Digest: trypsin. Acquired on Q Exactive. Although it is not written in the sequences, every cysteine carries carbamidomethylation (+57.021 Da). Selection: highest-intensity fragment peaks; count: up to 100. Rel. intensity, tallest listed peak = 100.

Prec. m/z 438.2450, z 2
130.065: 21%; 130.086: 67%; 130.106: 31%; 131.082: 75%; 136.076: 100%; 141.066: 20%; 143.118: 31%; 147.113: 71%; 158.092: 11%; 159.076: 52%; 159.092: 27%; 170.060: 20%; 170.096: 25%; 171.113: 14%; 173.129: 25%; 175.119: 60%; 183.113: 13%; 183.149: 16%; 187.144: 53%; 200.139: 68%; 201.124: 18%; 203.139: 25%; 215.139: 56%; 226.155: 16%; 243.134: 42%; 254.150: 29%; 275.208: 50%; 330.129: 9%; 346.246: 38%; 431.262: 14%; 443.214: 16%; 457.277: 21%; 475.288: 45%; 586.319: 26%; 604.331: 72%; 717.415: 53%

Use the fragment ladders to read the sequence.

The neutral mass calculated from the precursor m/z 438.2450 and charge 2+ is 874.475 Da.

Starting from water plus a proton (19.018), the y series reads from the C-terminus:
y1 147.113: +128.095 = K
y2 275.208: +128.095 = K
y3 346.246: +71.038 = A
y4 475.288: +129.042 = E
y5 604.331: +129.043 = E
y6 717.415: +113.084 = L/I
Delta mass, final y ion to intact peptide (MH+): 158.07 = a gap, perhaps A + S, or G + T

Together the steps give {158.07}LEEAKK, with each open stretch written as its mass. L stands for leucine or isoleucine, which have the same mass.

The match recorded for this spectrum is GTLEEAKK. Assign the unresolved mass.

The gap of 158.07 is GT, calculated 158.069.
The whole peptide comes to 874.476 Da, against 874.475 measured.

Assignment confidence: confident, 99%
Peak identities: 130.086 = y1-NH3, 131.082 = a2, 141.066 = b2-H2O, 147.113 = y1, 159.076 = b2, 187.144 = int TL-CO, 200.139 = int AK, 215.139 = int TL, 243.134 = int LE, 254.150 = b3-H2O, 275.208 = y2, 330.129 = int EEA, 346.246 = y3, 443.214 = int LEEA, 457.277 = y4-H2O, 475.288 = y4, 586.319 = y5-H2O, 604.331 = y5, 717.415 = y6